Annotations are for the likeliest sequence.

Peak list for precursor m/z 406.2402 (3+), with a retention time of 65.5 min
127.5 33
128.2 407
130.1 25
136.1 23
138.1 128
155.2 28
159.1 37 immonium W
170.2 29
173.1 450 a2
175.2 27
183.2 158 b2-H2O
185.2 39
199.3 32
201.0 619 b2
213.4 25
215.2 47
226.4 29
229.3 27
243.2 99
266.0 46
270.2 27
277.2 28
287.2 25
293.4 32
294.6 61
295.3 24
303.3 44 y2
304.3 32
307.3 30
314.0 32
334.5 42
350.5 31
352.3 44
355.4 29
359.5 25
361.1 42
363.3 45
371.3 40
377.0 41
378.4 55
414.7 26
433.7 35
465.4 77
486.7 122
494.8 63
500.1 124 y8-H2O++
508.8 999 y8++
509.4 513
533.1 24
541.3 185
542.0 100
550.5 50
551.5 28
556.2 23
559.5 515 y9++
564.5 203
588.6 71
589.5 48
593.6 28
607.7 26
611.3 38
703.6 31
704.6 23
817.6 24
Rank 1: VTSILDWVRK [99%]
Mods: none
Monoisotopic mass: 1215.6976 Da
Cleavages seen: 3 of 9
Observed mass: 1215.699 Da

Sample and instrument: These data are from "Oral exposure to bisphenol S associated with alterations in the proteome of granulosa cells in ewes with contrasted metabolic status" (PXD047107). Source species: Ovis aries. Experimental condition: strain: Ile-de-France; material: granulosa cells from preovulatory follicles; fraction: gel band 3. The enzyme used for digestion was trypsin. Measured on LTQ Orbitrap Velos. Expect fragment mass errors of up to 0.5 m/z.